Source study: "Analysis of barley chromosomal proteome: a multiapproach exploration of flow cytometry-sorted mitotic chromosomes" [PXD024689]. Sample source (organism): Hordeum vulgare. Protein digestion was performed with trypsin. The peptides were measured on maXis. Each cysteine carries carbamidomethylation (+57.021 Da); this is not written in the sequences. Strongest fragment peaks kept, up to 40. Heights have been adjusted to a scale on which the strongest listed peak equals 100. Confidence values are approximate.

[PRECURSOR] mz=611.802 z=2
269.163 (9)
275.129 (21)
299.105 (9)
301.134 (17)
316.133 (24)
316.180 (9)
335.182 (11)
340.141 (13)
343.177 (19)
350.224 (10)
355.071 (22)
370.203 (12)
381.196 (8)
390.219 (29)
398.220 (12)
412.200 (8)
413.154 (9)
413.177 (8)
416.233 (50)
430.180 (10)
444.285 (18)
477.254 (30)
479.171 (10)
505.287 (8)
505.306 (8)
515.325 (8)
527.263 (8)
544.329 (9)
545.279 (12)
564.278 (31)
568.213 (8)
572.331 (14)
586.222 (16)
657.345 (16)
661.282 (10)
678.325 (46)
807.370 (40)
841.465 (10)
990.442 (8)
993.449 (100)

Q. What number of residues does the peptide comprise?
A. It contains 10 residues.

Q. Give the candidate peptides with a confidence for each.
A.
1. TKWENSSWGK | confident, 99%

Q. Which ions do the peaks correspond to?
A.
y3 390.219
y4 477.254
y5 564.278
y6 678.325
y7 807.370
y8 993.449
b3 416.233
b4 545.279
b3-H2O 398.220
b4-H2O 527.263
int WE 316.133

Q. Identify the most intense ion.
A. Ion y8 is the peak at m/z 993.449: the last 8 residues (WENSSWGK), charge 1+.

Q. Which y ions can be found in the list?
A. y3, y4, y5, y6, y7 and y8.

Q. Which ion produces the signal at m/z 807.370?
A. m/z 807.370: y7, the last 7 residues (ENSSWGK), charge 1+.